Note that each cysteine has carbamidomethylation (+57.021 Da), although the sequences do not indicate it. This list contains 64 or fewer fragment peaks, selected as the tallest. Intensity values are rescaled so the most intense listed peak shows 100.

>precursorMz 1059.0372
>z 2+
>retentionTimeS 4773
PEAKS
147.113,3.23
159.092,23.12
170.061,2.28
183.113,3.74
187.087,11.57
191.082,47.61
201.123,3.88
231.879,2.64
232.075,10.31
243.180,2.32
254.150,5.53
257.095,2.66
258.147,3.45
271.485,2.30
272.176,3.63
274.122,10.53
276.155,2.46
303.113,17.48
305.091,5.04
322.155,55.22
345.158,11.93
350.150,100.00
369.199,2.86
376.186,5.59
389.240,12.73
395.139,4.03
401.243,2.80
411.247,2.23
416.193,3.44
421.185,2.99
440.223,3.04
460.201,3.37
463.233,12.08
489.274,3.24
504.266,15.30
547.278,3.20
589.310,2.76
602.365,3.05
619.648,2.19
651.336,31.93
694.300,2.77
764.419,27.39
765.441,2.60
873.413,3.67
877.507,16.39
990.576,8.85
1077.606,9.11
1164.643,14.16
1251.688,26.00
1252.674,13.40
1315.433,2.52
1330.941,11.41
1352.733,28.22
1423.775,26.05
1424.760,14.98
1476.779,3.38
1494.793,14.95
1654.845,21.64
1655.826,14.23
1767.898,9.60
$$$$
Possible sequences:
#1 YWLCAATSSSIIIFDLEK (0.99)
Mods: only the fixed ones
Explained intensity: 75%
Bond coverage: 16 of 17
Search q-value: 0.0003
Taxon: Sordaria macrospora
Precursor neutral mass: 2116.060 Da
Ion assignments:
y1	147.113
immonium W	159.092
SI-H2O internal	183.113
SI internal	201.123
CA internal	232.075
y2-H2O	258.147
LC internal	274.122
y2	276.155
CAA internal	303.113
a2	322.155
LCA internal	345.158
b2	350.150
IFD internal	376.186
y3	389.240
LCAA internal	416.193
WLC internal	460.201
b3	463.233
IIFD internal	489.274
y4	504.266
y5	651.336
b5	694.300
y6	764.419
y7	877.507
y8	990.576
y9	1077.606
y10	1164.643
y11	1251.688
y12	1352.733
y13	1423.775
y14-H2O	1476.779
y14	1494.793
y15	1654.845
y16	1767.898

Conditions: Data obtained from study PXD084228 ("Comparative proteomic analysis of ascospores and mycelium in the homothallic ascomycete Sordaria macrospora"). Derived from Sordaria macrospora. Mycelium (liquid SWG, 4 days) or ascospores (solid SWG, 9-12 days) ground in liquid nitrogen, lysed; 12% SDS-PAGE lanes cut into 6 slices, in-gel digestion, C18 STAGE tips; nanoLC C18 on Q Exactive HF, data-dependent top-10 HCD. The sample: genotype: wild type; medium: SWG medium. The sample was digested using trypsin. The spectra come from Q Exactive HF, and fragmentation was by HCD.